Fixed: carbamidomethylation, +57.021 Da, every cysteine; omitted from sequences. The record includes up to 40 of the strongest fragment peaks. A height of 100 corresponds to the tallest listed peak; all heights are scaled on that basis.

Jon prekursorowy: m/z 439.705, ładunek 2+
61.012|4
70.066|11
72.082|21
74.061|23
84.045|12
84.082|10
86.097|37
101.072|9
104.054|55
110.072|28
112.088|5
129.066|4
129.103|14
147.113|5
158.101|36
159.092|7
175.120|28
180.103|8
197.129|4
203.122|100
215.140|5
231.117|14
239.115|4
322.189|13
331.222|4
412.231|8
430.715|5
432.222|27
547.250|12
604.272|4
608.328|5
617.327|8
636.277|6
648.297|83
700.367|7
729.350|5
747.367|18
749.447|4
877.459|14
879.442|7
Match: MVTDQER [firm, 99%]
Mods: none
Elemental formula: C34H59N11O14S
Explained intensity: 61%
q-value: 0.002
From protein: Chaperonin GroEL (groL2, A0ABY3Z609)
Protein positions: 202-208
Species: Streptomyces rimosus
Precursor neutral mass: 877.395 Da
Termini: one end was not made by the enzyme
Stretches of unproven order: Q5-E6
Peak assignments:
72.082  imm V
74.061  imm T
84.045  imm E-H2O
101.072  imm Q
104.054  imm M
112.088  imm R-NH3
175.120  y1
203.122  a2
231.117  b2
432.222  y3
547.250  y4
648.297  y5
729.350  y6-H2O
747.367  y6

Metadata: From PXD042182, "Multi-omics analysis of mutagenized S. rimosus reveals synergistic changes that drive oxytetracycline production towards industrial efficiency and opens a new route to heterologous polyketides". The sample was sourced from Streptomyces rimosus subsp. rimosus. Sample details: material: cells. Proteins were subjected to digestion with trypsin. Instrument for these spectra: Q Exactive HF. Peaks come from MaxQuant's processed lists, in which most multiply charged fragments are given as 1+.